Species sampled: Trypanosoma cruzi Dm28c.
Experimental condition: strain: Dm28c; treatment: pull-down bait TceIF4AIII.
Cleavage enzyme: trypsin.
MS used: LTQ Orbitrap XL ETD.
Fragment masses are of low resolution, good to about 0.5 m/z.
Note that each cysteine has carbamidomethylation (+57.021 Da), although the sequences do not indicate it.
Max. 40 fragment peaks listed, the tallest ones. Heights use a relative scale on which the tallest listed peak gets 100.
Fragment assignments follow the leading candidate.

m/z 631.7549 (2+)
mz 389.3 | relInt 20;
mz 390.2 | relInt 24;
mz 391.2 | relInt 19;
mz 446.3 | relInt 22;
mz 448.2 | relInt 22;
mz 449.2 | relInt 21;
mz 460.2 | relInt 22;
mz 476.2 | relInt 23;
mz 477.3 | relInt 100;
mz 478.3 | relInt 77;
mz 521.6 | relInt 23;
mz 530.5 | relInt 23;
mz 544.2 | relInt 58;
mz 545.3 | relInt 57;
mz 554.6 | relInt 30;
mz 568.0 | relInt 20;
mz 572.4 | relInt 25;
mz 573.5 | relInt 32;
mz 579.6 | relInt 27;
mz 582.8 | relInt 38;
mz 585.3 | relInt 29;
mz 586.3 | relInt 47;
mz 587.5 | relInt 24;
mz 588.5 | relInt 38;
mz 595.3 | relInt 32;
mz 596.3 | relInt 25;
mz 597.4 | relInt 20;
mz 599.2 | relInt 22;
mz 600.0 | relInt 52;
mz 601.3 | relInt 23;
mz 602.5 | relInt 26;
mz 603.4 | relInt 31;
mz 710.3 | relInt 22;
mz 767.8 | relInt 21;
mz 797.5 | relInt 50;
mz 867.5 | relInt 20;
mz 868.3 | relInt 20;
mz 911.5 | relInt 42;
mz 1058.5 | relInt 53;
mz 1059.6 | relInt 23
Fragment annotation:
595.3  y5
710.3  y6
797.5  y7
911.5  y8
1058.5  y9
603.4  y10(2+)
448.2  b4-H2O or y4
1059.6  y9 isotope
Peptide call: GM[Oxidation]FNSDM[Oxidation]EATK, probability 99%
PTMs: oxidation on M2 and oxidation on M7 | Formula: C50H79N13O21S2 | Precursor mass error: -0.2 ppm | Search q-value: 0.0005 | Protein: Bms1-type G domain-containing protein (TCDM_07080, V5DBA6) | Position in protein: 991-1001 | Species: Trypanosoma cruzi | Neutral mass: 1261.495 Da | Residues whose order the peaks leave open: M7-K11